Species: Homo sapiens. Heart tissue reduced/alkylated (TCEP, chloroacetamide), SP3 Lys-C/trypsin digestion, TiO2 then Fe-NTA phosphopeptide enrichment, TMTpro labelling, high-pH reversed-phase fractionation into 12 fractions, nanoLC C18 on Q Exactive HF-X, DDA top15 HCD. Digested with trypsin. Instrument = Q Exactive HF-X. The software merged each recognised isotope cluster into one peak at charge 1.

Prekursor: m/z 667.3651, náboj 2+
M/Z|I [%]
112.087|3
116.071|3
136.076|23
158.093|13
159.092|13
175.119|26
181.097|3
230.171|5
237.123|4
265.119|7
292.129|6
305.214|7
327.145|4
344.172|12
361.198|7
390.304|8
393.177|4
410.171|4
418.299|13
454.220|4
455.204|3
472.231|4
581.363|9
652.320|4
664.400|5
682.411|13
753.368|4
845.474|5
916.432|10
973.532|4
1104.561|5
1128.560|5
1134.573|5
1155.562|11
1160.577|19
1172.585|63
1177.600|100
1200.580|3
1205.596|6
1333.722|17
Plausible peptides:
- [TMTpro]-IYTYQWR [0.99]
Monoisotopic mass: 1332.7151 Da
From protein: Nidogen-1 (NID1, P14543)
Protein positions: 604-610
Order taken from the database: none
Assigned peaks: y1 175.119; immonium Y 136.076; precursor 1333.722; b1 418.299; immonium W 159.092; y1-17 158.093; b3 682.411; y2-17 344.172; y6 916.432; b2 581.363; a1 390.304; intact tag 305.214; y2 361.198; b3-18 664.400; b4 845.474; y4 652.320; b5 973.532; y5 753.368; y3-17 472.231; internal TYQ 393.177; immonium R-17 112.087